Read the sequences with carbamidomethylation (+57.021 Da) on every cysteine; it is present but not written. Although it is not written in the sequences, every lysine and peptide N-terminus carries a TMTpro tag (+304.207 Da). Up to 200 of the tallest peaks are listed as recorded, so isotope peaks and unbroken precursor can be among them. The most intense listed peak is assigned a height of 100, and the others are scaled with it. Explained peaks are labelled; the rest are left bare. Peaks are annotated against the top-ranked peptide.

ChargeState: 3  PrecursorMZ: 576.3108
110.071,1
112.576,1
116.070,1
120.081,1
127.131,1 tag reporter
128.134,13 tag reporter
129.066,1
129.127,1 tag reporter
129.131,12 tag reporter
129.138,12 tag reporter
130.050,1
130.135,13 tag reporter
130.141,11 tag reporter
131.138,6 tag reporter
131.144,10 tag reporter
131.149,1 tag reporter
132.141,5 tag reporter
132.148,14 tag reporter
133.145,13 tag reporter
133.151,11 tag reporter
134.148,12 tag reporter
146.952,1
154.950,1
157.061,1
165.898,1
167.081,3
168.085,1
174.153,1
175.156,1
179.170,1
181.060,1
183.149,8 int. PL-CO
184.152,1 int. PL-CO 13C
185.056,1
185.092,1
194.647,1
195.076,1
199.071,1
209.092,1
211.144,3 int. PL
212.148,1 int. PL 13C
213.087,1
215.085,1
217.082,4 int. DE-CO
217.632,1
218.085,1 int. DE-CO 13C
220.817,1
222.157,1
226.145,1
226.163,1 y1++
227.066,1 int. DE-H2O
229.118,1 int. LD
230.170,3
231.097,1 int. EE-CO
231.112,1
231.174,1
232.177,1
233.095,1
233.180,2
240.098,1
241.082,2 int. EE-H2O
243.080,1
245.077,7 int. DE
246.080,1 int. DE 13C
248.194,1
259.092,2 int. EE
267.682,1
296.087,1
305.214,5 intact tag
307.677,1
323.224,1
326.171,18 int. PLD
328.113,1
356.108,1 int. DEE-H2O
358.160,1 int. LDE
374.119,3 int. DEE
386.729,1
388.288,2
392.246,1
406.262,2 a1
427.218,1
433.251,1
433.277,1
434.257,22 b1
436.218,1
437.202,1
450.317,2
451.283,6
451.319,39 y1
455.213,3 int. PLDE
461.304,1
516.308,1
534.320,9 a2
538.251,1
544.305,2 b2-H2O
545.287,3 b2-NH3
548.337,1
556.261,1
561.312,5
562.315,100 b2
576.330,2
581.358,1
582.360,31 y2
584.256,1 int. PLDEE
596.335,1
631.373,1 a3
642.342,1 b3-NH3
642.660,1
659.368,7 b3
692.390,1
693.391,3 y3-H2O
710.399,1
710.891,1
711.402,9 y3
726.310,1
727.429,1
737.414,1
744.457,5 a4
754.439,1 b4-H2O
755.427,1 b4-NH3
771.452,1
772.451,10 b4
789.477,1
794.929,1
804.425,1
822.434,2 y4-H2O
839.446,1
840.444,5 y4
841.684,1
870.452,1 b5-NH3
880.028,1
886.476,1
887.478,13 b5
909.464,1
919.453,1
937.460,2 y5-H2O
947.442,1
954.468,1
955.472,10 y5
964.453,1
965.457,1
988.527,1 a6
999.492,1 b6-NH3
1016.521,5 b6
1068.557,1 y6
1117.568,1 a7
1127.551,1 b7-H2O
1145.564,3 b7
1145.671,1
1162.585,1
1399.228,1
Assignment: EQPLDEEMK - 99%
Formula: C62[13C]14H125N13[15N]4O25S | Calculated mass: 1725.9104 Da | Precursor error: +0.1 ppm | Intensity explained: 89% | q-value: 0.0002 | Taxon: Rattus norvegicus

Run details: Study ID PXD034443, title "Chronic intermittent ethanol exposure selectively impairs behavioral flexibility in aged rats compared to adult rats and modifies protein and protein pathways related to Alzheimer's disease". Sampled organism(s): Rattus norvegicus. Conditions of this sample: material: hippocampus; time: aged (70 weeks old at start); tmt mix: ethanol gavage and water gavage rats; fraction: 10. For digestion, trypsin was used. Data were collected on Q Exactive HF.